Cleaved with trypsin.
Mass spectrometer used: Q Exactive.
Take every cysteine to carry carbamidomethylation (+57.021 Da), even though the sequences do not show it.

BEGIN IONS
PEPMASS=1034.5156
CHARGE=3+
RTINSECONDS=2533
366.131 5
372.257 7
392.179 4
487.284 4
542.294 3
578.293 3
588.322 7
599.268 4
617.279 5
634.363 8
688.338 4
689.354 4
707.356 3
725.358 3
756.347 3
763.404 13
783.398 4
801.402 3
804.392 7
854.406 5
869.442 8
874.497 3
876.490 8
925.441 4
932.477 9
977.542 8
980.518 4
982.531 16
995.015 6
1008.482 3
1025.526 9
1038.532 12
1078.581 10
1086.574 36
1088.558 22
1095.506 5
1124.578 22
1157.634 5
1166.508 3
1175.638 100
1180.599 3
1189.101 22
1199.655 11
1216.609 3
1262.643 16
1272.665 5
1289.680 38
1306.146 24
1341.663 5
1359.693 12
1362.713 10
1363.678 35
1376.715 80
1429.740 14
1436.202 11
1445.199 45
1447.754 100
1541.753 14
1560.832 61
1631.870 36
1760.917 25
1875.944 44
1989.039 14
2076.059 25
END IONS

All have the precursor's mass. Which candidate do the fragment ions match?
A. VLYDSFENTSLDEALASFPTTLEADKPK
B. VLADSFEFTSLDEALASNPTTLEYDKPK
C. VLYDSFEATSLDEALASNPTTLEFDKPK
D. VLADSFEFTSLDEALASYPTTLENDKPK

C
Matched b and y ions: 11 for A, 3 for B, 30 for C and 3 for D.

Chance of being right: 0.99
Explained peaks: 1175.638: y10; 1447.754: y13; 1376.715: y12; 1560.832: y14; 1445.199: y26²⁺; 1875.944: y17; 1289.680: y11; 1631.870: y15; 1363.678: y25²⁺; 1760.917: y16; 2076.059: y19; 1306.146: y24²⁺; 1189.101: y22²⁺; 1124.578: y21²⁺; 1262.643: y23²⁺; 1429.740: y13-H2O; 1989.039: y18; 763.404: y6; 1038.532: y19²⁺; 1359.693: y12-NH3; 1436.202: y26-H2O²⁺; 1078.581: y9; 634.363: y5; 876.490: y7; 977.542: y8; 588.322: y10²⁺; 372.257: y3; 995.015: y18²⁺; 1157.634: y10-H2O; 1272.665: y11-NH3; 854.406: b7; 366.131: internal YDS; 1095.506: b10-H2O; 925.441: b8; 689.354: internal PTTLEF; 487.284: y4; 1008.482: b9-H2O; 725.358: b6; 1180.599: y22-NH3²⁺; 707.356: b6-H2O; 578.293: b5
Probably mixed in: KFETLSYLPDLSDVELAK (2+), giving 869.442: b7; 874.497: y8; 982.531: b8; 1086.574: y10; 1199.655: y11